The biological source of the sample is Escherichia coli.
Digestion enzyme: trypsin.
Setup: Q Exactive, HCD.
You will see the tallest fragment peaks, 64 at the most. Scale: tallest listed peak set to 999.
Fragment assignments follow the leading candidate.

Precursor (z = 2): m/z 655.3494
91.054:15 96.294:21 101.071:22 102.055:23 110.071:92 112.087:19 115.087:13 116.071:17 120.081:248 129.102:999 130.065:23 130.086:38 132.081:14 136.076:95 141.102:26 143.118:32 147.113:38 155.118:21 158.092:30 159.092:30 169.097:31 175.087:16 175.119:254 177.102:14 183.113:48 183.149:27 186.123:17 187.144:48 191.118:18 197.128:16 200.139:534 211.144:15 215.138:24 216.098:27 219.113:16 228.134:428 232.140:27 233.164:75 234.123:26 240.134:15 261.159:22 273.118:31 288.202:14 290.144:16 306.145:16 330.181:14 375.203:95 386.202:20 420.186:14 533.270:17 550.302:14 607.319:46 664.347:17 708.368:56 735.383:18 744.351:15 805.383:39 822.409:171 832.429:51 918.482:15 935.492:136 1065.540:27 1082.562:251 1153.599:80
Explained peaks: a1 (129.10); a2 (200.14); b2 (228.13); y1 (175.12); y9 (1082.56); Imm-F (120.08); y7 (822.41); y8 (935.49); b3 (375.20); y10 (1153.60); internal FI-28 (233.16); y6 (708.37); y5 (607.32); y7-17 (805.38); y2-17 (273.12); y1-17 (158.09); y9-17 (1065.54); internal NT (216.10); internal FI (261.16); y3-17 (386.20); Imm-R-17 (112.09); internal AF-28 (191.12); y4-17 (533.27); y2 (290.14); internal AF (219.11); internal TGF (306.15); y4 (550.30); internal NTGF (420.19)
Leading candidate: [+57.0215]-VAFINTGFLDR
Est. probability: 85%
PTMs: carbamidomethylation on the N-terminus
Theoretical neutral mass: 1308.6826 Da
Error: +1.2 ppm
Bond coverage: 9 of 10
Order not fixed by the main ion series: F8-L9